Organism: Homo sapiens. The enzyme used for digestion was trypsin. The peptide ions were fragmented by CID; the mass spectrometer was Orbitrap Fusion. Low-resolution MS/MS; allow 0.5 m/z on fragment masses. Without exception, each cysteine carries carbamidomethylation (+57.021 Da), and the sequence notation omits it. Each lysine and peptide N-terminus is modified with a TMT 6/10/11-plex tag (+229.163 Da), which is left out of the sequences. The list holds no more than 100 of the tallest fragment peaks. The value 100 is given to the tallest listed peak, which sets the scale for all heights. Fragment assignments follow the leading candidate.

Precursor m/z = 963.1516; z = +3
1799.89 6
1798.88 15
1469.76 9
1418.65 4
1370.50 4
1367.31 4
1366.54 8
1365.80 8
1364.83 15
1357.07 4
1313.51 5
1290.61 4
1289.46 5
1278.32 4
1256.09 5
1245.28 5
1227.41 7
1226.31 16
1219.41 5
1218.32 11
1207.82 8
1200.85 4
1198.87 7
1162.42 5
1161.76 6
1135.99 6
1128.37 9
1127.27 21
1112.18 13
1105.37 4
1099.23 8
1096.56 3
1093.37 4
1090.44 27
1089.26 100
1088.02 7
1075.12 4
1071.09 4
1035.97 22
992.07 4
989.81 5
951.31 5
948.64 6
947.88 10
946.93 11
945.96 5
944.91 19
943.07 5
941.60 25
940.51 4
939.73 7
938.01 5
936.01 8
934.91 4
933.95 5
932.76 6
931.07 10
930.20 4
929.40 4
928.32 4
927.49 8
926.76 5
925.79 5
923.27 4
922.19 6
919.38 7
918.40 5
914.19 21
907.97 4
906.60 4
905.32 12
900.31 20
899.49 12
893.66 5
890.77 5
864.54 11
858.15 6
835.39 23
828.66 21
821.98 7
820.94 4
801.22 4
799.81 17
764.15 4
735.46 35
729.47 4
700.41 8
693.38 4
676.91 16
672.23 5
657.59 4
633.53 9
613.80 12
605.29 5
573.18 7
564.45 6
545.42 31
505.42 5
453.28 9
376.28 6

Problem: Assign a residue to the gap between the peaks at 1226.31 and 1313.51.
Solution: Here the gap is 87.20, a match for serine (S) with its residue mass of 87.03.

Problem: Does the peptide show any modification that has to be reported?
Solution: No, none to report.

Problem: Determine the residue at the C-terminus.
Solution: Lysine, written K.

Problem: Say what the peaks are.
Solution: 376.28 (y1) | 693.38 (y4) | 905.32 (y6) | 453.28 (y6²⁺) | 1089.26 (y8) | 545.42 (y8²⁺) | 1218.32 (y9) | 1289.46 (y10) | 1418.65 (y11) | 1127.27 (b9) | 1226.31 (b10) | 613.80 (b10²⁺) | 1313.51 (b11) | 1370.50 (b12) | 1469.76 (b13) | 735.46 (b13²⁺) | 799.81 (b14²⁺) | 835.39 (b15²⁺) | 1798.88 (b16) | 900.31 (b16²⁺) | 676.91 (b12-H2O²⁺) | 1090.44 (y8 M+1) | 1128.37 (b9 M+1) | 1219.41 (y9 M+1) | 1227.41 (b10 M+1) | 1290.61 (y10 M+1) | 1799.89 (b16 M+1)

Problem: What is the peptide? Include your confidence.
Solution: GEQGVQLGEVSGVEAEPSPDGMEK
Confidence in the match: 99%

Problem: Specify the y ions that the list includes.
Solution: y1, y4, y6, y8, y9, y10 and y11.

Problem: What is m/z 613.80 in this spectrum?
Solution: What appears at m/z 613.80 is b10²⁺, namely the first 10 residues (GEQGVQLGEV), charge 2+.

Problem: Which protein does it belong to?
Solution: Centrosome-associated protein CEP250 (CEP250, Q9BV73), residues 2242 to 2265.

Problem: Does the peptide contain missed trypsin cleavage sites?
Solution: The peptide contains none.